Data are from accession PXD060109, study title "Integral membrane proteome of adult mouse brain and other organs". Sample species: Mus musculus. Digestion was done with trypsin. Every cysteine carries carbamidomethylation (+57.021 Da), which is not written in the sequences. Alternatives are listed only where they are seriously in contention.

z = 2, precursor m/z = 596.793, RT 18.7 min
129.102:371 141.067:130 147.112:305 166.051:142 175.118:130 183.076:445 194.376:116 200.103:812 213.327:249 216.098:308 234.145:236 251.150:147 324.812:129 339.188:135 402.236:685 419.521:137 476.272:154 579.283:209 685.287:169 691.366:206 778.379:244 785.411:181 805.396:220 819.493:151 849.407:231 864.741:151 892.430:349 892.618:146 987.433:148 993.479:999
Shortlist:
1. AQTSNSQEISK - 99%
Intensity explained: 55% | Neutral mass: 1191.571 Da
Peak assignments:
129.10: y_1-H2O+
147.11: y_1+
183.08: b_2-NH3+
200.10: b_2+
216.10: SQ internal
234.15: y_2+
476.27: y_4+
691.37: y_6+
805.40: y_7+
892.43: y_8+
993.48: y_9+